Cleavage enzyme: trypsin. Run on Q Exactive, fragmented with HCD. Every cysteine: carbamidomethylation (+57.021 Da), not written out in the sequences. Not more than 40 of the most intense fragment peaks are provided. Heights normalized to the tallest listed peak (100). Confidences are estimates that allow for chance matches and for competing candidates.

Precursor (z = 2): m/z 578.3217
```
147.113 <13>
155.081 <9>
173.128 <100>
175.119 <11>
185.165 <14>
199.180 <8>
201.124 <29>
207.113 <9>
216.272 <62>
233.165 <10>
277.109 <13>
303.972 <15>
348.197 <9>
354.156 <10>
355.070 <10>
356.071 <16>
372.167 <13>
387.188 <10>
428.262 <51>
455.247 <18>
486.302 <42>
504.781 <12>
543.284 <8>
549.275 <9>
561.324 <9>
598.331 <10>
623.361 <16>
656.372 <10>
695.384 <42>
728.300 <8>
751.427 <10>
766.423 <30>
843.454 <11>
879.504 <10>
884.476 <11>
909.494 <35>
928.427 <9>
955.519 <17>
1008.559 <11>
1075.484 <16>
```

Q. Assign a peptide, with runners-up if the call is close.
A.
1. SLADILDPGVR (confident, 99%)

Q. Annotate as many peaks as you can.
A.
| m/z | ion |
|---|---|
| 175.119 | y1 |
| 428.262 | y4 |
| 543.284 | y5 |
| 656.372 | y6 |
| 884.476 | y8 |
| 955.519 | y9 |
| 201.124 | b2 |
| 387.188 | b4 |
| 173.128 | a2 |
Likely also present: SISFHPSGDFILVGTQHPTLR, 4+, precursor 578.06. Ions: y4 486.302, y5 623.361, y8 909.494, y9 1008.559, b10 1075.484